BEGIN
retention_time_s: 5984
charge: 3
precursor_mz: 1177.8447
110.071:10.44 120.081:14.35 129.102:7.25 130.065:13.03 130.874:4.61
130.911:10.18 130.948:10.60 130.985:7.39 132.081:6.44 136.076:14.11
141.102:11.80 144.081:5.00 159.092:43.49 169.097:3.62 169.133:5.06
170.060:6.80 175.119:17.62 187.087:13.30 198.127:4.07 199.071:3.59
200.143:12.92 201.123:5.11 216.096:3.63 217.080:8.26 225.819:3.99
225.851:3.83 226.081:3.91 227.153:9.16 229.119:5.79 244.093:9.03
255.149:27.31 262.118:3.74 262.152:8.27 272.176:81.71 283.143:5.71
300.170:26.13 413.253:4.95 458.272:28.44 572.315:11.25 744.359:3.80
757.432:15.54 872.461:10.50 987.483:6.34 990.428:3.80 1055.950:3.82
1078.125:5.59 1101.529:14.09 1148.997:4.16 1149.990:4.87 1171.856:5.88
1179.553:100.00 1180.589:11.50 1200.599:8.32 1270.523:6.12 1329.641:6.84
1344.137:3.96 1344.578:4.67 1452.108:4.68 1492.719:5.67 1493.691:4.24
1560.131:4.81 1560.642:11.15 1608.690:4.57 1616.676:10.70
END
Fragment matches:
imm(F): 120.08
imm(Y): 136.08
imm(W): 159.09
y1+: 175.12
DT-H2O internal: 199.07
LD-CO internal: 201.12
NE-CO internal: 216.10
DT internal: 217.08
NE-H2O internal: 226.08
LD internal: 229.12
NE internal: 244.09
FN internal: 262.12
y2+: 262.15
a2+: 272.18
b2+: 300.17
b3+: 413.25
y4+: 458.27
y5+: 572.32
b6+: 744.36
y6+: 757.43
y7+: 872.46
y8+: 987.48
y16++: 990.43
y17++: 1055.95
y26+++: 1078.13
y9+: 1101.53
y18++: 1149.00
precursor-H2O+++: 1171.86
y10+: 1200.60
y20++: 1270.52
y11+: 1329.64
y23++: 1452.11
y12+: 1492.72
y25++: 1560.13
y25++ isotope: 1560.64
y26++: 1616.68
Assignment: WILDTDTFNEWMNEEDYEVNDDK(cam)NPVSR
Confidence: strong
Mods: carbamidomethylation on K23
Calculated monoisotopic mass: 3530.5209 Da
Intensity explained: 57%
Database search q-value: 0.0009
Protein's organism: Homo sapiens

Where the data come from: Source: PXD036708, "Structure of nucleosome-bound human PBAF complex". In terms of species, the sample is from Homo sapiens. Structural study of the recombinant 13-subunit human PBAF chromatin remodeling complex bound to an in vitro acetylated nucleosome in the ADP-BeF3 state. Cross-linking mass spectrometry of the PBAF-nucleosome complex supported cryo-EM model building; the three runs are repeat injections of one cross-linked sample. Recorded for this sample: strain: Expi293F; material: purified recombinant PBAF complex bound to acetylated nucleosome; treatment: DSS cross-linking with ADP-BeF3. Protease used: trypsin. Tandem mass spectra were obtained on Q Exactive by means of HCD fragmentation.